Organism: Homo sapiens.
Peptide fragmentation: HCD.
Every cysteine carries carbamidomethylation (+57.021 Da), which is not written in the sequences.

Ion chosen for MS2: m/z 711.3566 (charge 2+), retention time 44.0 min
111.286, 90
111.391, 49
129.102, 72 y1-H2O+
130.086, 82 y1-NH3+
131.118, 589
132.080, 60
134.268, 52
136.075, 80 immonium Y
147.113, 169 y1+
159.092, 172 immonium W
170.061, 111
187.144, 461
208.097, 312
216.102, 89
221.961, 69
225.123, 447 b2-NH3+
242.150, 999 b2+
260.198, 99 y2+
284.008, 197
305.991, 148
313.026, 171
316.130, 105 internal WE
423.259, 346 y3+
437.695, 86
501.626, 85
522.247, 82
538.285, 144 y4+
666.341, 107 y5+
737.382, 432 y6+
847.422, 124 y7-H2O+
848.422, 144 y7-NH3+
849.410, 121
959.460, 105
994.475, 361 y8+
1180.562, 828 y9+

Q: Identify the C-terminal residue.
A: K = lysine.

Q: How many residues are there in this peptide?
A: Peptide length = 11 residues.

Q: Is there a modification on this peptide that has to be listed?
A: Modifications to report: none.

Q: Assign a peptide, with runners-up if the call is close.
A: LQWEQAQDYLK
Est. probability: 0.99

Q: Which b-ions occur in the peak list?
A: b2.